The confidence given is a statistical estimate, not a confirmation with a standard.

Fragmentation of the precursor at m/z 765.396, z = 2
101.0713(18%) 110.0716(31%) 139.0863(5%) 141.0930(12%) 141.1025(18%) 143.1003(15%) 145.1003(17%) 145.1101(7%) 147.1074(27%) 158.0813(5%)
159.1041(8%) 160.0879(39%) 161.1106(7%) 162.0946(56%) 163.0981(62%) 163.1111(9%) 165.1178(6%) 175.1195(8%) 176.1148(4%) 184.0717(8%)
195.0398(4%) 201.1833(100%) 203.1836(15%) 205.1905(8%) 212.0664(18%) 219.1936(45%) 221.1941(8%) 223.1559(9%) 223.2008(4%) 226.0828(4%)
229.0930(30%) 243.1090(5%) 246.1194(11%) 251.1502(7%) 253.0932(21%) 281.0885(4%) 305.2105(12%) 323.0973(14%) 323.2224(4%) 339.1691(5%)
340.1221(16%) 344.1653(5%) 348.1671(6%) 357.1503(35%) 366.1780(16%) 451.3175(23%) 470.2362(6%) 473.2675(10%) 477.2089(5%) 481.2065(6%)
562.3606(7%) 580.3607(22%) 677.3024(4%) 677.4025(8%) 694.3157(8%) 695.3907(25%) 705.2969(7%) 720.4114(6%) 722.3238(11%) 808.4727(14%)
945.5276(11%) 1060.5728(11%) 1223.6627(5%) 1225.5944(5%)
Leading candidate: NNQIDHIDEK(itraq8) (very high)
Modifications: an iTRAQ 8-plex tag on K10 | Formula: C57[13C]7H104N19[15N]O23 | Matched intensity: 34% | Bond coverage: 8 of 9 | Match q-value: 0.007 | Precursor neutral mass: 1528.777 Da | Order taken from the database: none
Assignments:
451.32 y1
580.36 y2
695.39 y3
808.47 y4
945.53 y5
473.27 y5++
1060.57 y6
229.09 b2
357.15 b3
470.24 b4
722.32 b6
562.36 y2-H2O
212.07 b2-NH3
340.12 b3-NH3
705.30 b6-NH3
366.18 int(IDH)
481.21 int(DHID)
101.07 immonium Q
110.07 immonium H
305.21 tag ion

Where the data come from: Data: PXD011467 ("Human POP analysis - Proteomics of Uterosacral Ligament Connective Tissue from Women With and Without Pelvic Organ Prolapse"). The origin of the sample is Homo sapiens. Proteolysis was carried out with trypsin. Data acquired on Q Exactive.